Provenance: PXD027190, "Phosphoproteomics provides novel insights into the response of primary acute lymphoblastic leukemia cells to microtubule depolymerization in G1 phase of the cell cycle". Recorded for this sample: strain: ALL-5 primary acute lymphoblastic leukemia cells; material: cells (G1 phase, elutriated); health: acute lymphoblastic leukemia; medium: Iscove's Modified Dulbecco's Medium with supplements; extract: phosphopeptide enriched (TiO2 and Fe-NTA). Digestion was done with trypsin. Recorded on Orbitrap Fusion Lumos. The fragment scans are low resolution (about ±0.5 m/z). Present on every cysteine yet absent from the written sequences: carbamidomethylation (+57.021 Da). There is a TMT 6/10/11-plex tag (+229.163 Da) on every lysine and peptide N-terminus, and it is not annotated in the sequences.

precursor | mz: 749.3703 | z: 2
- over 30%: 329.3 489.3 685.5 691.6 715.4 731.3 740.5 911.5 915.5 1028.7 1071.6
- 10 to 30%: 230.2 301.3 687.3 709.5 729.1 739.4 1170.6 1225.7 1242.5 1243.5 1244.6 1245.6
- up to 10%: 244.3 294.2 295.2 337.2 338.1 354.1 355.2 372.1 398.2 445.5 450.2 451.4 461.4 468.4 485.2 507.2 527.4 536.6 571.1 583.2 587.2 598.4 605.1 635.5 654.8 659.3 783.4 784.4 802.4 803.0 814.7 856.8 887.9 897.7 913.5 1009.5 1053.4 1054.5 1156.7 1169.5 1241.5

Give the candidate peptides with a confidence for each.
VCPESLLQS[+79.9663]R - secure, 99%

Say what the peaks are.
y4 = 583.2 | y6 = 783.4 | y8 = 1009.5 | y9 = 1169.5 | b1 = 329.3 | b2 = 489.3 | b4 = 715.4 | b5 = 802.4 | b6 = 915.5 | b7 = 1028.7 | b8 = 1156.7 | y2-H3PO4 = 244.3 | y3-H3PO4 = 372.1 | y4-H3PO4 = 485.2 | y5-H3PO4 = 598.4 | y6-H3PO4 = 685.5 | y8-H3PO4 = 911.5 | y9-H3PO4 = 1071.6 | b9-H3PO4 = 1225.7 | a1 = 301.3 | a2 = 461.4 | p-H2O^2 = 740.5

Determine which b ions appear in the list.
b1, b2, b4, b5, b6, b7 and b8.

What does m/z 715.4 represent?
m/z 715.4 is assigned as b4, that is, the first 4 residues (VCPE), charge 1+.